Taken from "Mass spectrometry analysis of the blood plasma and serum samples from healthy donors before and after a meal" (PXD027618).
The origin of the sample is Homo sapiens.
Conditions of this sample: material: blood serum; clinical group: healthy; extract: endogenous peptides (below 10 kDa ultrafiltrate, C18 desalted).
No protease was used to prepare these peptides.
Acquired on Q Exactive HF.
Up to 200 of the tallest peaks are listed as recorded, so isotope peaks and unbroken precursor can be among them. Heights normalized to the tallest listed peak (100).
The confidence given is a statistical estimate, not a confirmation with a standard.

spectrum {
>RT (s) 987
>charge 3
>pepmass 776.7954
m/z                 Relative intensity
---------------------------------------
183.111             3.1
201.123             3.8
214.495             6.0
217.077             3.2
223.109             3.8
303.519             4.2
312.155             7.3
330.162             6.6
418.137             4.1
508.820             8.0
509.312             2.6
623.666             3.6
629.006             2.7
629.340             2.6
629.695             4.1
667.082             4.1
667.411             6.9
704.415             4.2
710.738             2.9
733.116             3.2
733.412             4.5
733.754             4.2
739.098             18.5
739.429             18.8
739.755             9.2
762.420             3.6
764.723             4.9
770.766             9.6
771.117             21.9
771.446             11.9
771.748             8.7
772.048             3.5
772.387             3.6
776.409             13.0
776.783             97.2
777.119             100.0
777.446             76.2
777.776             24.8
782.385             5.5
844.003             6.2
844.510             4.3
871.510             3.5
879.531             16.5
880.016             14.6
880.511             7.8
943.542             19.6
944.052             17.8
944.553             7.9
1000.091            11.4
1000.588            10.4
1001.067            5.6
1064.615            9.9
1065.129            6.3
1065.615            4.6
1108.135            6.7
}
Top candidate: ISELKAEAVKKDRRKKLTQS
Assignment confidence: 90%
Monoisotopic mass: 2327.3649 Da; Mass error: -0.2 ppm; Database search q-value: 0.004; From protein: Insulin-like growth factor-binding protein 5 (IGFBP5, P24593)
Fragment assignments:
- b2-H2O, 183.111
- b2, 201.123
- y2-NH3, 217.077
- b3-H2O, 312.155
- b3, 330.162
- y8++, 508.820
- y6, 704.415
- y19+++, 739.098
- y19+++ M+1, 739.429
- p-NH3+++, 771.117
- p-NH3+++ M+1, 771.446
- y14++, 844.003
- y14++ M+1, 844.510
- y15++, 879.531
- y16++, 943.542
- y16++ M+1, 944.052
- y16++ M+2, 944.553
- y17++, 1000.091
- y17++ M+1, 1000.588
- y18++, 1064.615
- y19++, 1108.135